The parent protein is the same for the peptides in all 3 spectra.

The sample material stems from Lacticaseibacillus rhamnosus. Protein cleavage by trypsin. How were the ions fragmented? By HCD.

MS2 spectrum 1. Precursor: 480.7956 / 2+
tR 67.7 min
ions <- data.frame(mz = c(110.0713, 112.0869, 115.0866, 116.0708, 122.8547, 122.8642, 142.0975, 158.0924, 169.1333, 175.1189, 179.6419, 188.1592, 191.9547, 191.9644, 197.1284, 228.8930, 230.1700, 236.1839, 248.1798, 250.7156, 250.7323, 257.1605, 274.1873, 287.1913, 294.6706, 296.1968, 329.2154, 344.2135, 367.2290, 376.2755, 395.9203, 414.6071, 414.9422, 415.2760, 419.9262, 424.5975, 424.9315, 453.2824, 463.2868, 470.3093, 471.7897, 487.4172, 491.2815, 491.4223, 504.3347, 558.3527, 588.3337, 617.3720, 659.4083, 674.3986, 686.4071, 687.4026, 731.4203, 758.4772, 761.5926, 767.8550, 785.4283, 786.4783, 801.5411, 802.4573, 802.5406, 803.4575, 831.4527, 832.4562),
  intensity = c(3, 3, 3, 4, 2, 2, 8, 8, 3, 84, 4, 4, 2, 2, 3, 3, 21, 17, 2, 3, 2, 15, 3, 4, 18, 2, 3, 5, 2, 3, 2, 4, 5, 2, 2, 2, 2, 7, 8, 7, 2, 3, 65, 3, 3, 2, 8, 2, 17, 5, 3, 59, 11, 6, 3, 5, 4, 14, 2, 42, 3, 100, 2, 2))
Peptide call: (tmt)-GGFPVVR - 99%
Interpreted peaks:
m/z 112.0869: imm(R-17)
m/z 158.0924: y1-17
m/z 169.1333: int PV-28
m/z 175.1189: y1
m/z 197.1284: int PV
m/z 230.1700: whole tag
m/z 257.1605: y2-17
m/z 274.1873: y2
m/z 287.1913: b1
m/z 296.1968: int PVV
m/z 344.2135: b2
m/z 453.2824: y4-17
m/z 463.2868: a3
m/z 470.3093: y4
m/z 471.7897: prec-18(2+)
m/z 491.2815: b3
m/z 588.3337: b4
m/z 617.3720: y5
m/z 659.4083: a5
m/z 674.3986: y6
m/z 687.4026: b5
m/z 758.4772: a6
m/z 786.4783: b6

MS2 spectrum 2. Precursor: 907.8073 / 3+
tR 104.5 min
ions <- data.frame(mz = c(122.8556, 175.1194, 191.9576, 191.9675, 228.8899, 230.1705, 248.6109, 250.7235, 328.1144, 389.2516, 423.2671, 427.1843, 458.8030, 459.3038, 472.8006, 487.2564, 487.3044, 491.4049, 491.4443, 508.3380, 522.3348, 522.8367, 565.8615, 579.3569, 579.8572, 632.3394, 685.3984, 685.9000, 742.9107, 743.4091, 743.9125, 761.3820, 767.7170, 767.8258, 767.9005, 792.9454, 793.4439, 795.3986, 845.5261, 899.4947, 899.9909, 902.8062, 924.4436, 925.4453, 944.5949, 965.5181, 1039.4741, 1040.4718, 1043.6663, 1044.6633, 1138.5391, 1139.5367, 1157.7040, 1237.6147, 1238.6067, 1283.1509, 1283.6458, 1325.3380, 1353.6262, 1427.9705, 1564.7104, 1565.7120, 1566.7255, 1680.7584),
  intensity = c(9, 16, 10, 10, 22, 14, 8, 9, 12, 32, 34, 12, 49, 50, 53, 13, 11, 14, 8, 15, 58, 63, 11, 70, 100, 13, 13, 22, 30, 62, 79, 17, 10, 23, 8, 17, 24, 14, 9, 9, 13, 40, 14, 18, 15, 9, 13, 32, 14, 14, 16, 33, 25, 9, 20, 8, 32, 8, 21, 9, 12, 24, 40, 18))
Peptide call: (tmt)-SK(tmt)GNVVNPDDVVDEYGADTLR - 99%
Interpreted peaks:
m/z 175.1194: y1
m/z 230.1705: whole tag
m/z 328.1144: int PDD
m/z 389.2516: y3
m/z 423.2671: b4(2+)
m/z 427.1843: int PDDV
m/z 472.8006: b5(2+)
m/z 487.2564: y4-17
m/z 522.3348: b6(2+)
m/z 522.8367: b6(2+) M+1
m/z 579.3569: b7(2+)
m/z 579.8572: b7(2+) M+1
m/z 632.3394: y6
m/z 685.3984: b9(2+)
m/z 742.9107: b10(2+)
m/z 795.3986: y7
m/z 845.5261: b4
m/z 899.4947: b13(2+)
m/z 899.9909: b13(2+) M+1
m/z 924.4436: y8
m/z 944.5949: b5
m/z 1039.4741: y9
m/z 1043.6663: b6
m/z 1044.6633: b6 M+1
m/z 1138.5391: y10
m/z 1157.7040: b7
m/z 1237.6147: y11
m/z 1564.7104: y14

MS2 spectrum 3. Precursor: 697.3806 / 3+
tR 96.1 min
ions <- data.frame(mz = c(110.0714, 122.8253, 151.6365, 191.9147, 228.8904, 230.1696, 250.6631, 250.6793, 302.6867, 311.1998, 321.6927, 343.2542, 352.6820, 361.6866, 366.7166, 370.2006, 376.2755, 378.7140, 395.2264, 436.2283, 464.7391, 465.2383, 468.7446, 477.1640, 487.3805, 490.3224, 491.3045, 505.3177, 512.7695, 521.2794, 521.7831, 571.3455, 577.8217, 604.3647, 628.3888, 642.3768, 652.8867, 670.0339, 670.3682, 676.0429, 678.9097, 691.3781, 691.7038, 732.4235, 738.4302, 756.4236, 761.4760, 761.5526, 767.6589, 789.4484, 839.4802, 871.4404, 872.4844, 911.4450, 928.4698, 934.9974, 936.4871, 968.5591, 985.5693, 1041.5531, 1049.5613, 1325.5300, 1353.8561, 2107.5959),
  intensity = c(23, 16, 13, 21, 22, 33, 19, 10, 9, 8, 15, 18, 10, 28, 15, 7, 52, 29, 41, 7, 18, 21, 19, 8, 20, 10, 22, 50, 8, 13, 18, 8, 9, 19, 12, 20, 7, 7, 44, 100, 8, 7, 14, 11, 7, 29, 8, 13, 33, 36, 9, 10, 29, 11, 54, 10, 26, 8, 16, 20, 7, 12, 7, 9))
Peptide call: (tmt)-LFNQGM(ox)ILGDNHEK(tmt) - 90%
Interpreted peaks:
m/z 110.0714: imm(H)
m/z 230.1696: whole tag
m/z 321.6927: y3(2+)
m/z 343.2542: b1
m/z 370.2006: y4-17(2+)
m/z 376.2755: y1
m/z 378.7140: y4(2+)
m/z 436.2283: y5(2+)
m/z 464.7391: y6(2+)
m/z 465.2383: y6(2+) M+1
m/z 490.3224: b2
m/z 505.3177: y2
m/z 512.7695: y7-17(2+)
m/z 521.2794: y7(2+)
m/z 577.8217: y8(2+)
m/z 604.3647: b3
m/z 642.3768: y3
m/z 676.0429: prec-64(3+)
m/z 691.3781: prec-18(3+)
m/z 691.7038: prec-17(3+)
m/z 732.4235: b4
m/z 756.4236: y4
m/z 789.4484: b5
m/z 871.4404: y5
m/z 872.4844: b6-64
m/z 911.4450: y6-17
m/z 928.4698: y6
m/z 936.4871: b6
m/z 985.5693: b7-64
m/z 1041.5531: y7
m/z 1049.5613: b7

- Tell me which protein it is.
  Leucine--tRNA ligase (leuS, A0AAP8J3I6).

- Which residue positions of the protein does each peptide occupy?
  GGFPVVR (178-184), LFNQGMILGDNHEK (562-575), SKGNVVNPDDVVDEYGADTLR (579-599).

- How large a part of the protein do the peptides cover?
  The protein has 803 residues and they cover 42 of them (5%).